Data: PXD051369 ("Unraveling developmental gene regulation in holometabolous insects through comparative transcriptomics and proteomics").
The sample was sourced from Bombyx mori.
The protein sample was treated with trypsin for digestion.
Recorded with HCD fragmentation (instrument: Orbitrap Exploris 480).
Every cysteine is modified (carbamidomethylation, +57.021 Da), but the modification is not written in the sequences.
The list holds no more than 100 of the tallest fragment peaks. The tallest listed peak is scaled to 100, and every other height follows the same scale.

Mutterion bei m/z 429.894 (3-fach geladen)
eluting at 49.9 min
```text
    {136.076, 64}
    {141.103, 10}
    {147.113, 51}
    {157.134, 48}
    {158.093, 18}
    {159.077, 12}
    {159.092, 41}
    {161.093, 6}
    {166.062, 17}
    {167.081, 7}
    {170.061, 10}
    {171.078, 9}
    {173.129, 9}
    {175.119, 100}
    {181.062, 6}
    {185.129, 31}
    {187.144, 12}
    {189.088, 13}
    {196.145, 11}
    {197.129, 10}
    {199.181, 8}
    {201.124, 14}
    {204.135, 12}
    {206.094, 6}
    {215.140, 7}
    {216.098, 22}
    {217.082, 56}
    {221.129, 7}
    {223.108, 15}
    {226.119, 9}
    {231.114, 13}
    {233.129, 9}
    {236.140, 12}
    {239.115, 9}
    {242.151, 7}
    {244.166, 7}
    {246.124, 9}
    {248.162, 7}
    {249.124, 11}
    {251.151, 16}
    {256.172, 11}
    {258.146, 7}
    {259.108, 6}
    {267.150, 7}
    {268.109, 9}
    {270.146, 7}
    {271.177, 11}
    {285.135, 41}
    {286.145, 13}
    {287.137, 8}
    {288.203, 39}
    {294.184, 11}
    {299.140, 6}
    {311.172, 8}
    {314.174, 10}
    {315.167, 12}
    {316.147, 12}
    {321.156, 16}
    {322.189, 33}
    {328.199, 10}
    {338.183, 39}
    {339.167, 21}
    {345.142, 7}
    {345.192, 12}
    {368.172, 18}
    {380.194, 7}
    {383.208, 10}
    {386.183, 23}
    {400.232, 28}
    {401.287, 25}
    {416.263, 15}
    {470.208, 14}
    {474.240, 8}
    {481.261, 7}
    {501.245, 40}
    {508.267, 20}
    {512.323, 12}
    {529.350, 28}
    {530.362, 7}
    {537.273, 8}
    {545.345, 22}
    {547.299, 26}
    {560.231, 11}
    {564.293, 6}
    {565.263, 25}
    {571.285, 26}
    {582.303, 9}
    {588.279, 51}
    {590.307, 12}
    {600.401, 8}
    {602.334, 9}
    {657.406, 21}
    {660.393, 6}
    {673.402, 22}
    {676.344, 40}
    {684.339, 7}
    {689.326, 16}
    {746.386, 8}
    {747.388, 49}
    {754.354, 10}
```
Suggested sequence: SQASADAGAQILR
Est. probability: 0.99
Protein: Putative cuticle protein (BmorCPR15, C0H6K6)
Taxon: Bombyx mori
Observed mass: 1286.660 Da
Order not fixed by the main ion series: S1-Q2, S4-D6, G8-A9
Fragment assignments: 158.093: y1-NH3; 175.119: y1; 216.098: b2; 271.177: y2-NH3; 287.137: b3; 288.203: y2; 401.287: y3; 512.323: y4-NH3; 529.350: y4; 560.231: b6; 657.406: y6